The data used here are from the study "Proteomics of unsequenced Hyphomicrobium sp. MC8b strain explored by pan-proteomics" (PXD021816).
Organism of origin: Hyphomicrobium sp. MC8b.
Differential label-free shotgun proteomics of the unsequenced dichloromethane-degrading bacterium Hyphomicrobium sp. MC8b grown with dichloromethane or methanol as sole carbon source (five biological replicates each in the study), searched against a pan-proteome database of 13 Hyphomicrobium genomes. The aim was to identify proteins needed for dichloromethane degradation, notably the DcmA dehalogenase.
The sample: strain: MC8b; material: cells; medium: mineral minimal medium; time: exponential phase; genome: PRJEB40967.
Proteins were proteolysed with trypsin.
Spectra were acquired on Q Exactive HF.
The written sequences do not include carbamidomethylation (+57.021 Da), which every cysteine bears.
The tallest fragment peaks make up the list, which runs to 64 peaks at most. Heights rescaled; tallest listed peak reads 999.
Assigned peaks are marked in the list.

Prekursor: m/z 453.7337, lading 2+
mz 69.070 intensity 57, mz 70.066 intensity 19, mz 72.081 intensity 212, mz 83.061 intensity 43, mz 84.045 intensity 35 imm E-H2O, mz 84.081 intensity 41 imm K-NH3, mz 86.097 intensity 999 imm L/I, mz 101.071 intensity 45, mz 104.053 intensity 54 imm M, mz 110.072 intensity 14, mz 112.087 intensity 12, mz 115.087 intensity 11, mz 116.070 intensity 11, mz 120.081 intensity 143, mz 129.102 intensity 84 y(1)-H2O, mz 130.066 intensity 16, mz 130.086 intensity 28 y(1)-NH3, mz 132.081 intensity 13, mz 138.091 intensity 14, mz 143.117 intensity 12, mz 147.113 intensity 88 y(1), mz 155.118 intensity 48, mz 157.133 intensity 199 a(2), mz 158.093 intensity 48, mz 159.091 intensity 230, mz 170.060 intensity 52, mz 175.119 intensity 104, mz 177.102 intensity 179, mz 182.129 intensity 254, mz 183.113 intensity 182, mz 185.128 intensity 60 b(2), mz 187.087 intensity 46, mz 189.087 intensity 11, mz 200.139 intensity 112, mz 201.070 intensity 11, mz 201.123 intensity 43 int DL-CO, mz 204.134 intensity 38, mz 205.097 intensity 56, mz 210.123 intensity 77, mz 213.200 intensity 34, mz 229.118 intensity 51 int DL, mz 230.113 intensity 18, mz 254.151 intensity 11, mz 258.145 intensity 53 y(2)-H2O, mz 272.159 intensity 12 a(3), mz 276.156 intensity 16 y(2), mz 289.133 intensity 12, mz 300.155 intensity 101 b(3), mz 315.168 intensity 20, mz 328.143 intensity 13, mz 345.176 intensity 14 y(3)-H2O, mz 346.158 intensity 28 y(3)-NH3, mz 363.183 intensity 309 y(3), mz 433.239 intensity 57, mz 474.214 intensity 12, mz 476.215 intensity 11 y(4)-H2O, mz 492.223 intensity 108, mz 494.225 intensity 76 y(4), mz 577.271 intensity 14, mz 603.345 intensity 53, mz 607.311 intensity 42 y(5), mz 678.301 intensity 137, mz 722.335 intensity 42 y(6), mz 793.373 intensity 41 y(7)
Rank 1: IADLMSEK (0.99)
Monoisotopic mass: 905.4528 Da
Explained intensity: 49%
Bond coverage: 7 of 7
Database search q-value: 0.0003
From protein: DNA topoisomerase 4 subunit A (parC, A0A1I7NCE9)
Position in protein: 282-289
Precursor neutral mass: 905.453 Da
Order taken from the database: none